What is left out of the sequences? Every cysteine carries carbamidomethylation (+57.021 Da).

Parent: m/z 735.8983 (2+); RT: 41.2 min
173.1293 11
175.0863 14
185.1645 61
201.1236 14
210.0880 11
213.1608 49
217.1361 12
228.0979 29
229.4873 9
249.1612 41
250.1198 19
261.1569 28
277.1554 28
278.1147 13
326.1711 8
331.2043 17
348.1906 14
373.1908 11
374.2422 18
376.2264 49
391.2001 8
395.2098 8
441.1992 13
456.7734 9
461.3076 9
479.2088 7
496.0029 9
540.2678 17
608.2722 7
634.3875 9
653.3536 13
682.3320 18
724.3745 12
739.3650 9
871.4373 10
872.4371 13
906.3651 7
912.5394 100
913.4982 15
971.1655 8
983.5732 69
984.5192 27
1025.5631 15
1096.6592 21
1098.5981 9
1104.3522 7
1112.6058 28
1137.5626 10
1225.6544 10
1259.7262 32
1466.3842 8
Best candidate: GTSLSLYDFILNK - very likely
Modifications: none; Theoretical neutral mass: 1469.7766 Da; Bonds covered: 5 of 12; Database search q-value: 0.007; Observed mass: 1469.782 Da; Residues the ladder does not order: G1-L4, L6-D8, F9-I10, N12-K13
Assignments: 228.0979 (b(3)-H2O), 1112.6058 (y(9)), 261.1569 (y(2)), 374.2422 (y(3)), 1025.5631 (y(8)), 634.3875 (y(5))

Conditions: Experimental condition: organism: Plasmodium falciparum; strain: NF54; extract: streptavidin pull-down of biotinylated proteins; method: nanoLC-MS/MS Orbitrap Exploris 480 DDA positive mode. The peptides come from proteins digested with trypsin. Tandem mass spectra were obtained by HCD.